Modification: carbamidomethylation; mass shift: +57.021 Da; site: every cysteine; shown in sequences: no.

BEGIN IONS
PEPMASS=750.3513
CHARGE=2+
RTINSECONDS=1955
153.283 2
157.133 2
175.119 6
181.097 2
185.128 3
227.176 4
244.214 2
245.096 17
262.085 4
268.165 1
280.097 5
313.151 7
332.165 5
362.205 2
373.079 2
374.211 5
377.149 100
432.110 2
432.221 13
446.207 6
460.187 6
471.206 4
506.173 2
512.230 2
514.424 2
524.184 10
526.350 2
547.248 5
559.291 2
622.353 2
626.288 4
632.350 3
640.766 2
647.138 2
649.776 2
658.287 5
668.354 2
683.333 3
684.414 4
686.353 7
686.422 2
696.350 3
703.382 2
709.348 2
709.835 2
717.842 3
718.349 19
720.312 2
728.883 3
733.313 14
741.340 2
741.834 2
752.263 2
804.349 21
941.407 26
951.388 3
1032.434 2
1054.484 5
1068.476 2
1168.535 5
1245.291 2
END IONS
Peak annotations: 157.133 a2; 175.119 y1; 185.128 b2; 268.165 b3-CH4SO; 332.165 b3; 432.221 y4; 446.207 b4; 471.206 y9^2; 512.230 internal-M(ox)NLH; 547.248 y5; 559.291 b5; 626.288 y12-CH4SO^2; 632.350 b6-CH4SO; 649.776 y12-NH3^2; 658.287 y12^2; 668.354 a6; 696.350 b6; 718.349 precursor-CH4SO^2; 733.313 y7; 741.340 precursor-H2O^2; 741.834 precursor-NH3^2; 804.349 y8; 941.407 y9; 1054.484 y10; 1068.476 b10; 1168.535 y11
Potential peptides:
  ALM(ox)NLHAADDAGER | 99%
Modified residues: oxidation on M3
Calculated mass: 1498.6834 Da
Error: +3.1 ppm
Bond coverage: 9 of 13
Protein: V-type proton ATPase subunit (EHI_106350, C4M399)
Residues: 275-288
Organism: Entamoeba histolytica
Residues the ladder does not order: A1-L2, A8-D9, A11-E13

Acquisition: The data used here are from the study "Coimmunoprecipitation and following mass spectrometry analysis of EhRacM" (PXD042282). The sample is from Entamoeba histolytica HM-1:IMSS. Experimental condition: strain: HM-1:IMSS; material: trophozoites; genotype: HA-EhRacM overexpression; treatment: DSP crosslinking; medium: BIS medium; extract: anti-HA co-immunoprecipitation eluate. Enzyme: trypsin. The instrument was Orbitrap Fusion Lumos.